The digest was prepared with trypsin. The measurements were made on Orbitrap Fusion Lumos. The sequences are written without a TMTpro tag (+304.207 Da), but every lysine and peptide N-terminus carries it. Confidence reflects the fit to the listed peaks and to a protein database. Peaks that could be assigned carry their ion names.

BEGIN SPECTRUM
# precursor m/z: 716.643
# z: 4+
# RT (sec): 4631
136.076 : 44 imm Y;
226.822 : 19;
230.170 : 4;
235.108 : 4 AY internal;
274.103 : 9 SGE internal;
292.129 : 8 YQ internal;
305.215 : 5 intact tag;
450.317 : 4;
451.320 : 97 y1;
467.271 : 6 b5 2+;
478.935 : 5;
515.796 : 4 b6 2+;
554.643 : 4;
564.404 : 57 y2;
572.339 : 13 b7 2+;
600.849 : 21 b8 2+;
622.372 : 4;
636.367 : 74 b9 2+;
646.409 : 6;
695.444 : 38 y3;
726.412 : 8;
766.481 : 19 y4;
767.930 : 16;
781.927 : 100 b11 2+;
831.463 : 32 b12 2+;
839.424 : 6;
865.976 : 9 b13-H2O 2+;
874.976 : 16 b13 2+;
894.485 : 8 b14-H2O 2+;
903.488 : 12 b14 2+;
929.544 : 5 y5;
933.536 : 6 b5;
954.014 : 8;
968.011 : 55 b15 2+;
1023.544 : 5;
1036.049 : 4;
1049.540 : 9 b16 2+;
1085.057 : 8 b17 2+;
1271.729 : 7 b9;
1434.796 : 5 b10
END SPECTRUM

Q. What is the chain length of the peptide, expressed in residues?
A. The peptide has 20 residues.

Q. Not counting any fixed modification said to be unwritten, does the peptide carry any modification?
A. No, none to report.

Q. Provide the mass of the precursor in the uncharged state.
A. Taking the proton mass 1.00728 off the m/z and then multiplying by 4 gives 2862.543 Da.

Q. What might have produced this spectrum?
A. ERTELPIGAYQVSGEYAMIK
Estimated probability: 99%